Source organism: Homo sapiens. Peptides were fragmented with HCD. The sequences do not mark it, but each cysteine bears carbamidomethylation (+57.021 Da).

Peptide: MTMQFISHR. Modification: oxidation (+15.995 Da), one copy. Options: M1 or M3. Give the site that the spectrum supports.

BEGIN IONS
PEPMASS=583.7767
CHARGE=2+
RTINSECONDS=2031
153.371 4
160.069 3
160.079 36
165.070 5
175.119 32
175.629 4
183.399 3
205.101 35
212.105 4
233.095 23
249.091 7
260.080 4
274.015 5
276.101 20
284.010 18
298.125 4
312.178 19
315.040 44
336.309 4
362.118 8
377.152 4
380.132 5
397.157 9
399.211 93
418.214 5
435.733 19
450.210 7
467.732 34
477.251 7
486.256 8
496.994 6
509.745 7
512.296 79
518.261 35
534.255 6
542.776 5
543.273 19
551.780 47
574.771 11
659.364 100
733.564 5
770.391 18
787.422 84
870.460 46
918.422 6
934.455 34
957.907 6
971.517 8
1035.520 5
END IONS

Compatible with y7++ at 467.732, y8++ at 518.261 and y7+ at 934.455: M3. Not compatible: M1. The site is M3, that is, MTM(ox)QFISHR.

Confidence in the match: 99%
What each peak is: 175.119 -> y1+ | 205.101 -> a2+ | 233.095 -> b2+ | 249.091 -> int TM(ox) | 276.101 -> int M(ox)Q | 312.178 -> y2+ | 362.118 -> b3-H2O+ | 377.152 -> int TM(ox)Q | 380.132 -> b3+ | 399.211 -> y3+ | 435.733 -> y7-CH4SO++ | 467.732 -> y7++ | 486.256 -> y8-CH4SO++ | 509.745 -> y8-NH3++ | 512.296 -> y4+ | 518.261 -> y8++ | 551.780 -> parent-CH4SO++ | 574.771 -> parent-H2O++ | 659.364 -> y5+ | 770.391 -> y6-NH3+ | 787.422 -> y6+ | 870.460 -> y7-CH4SO+ | 934.455 -> y7+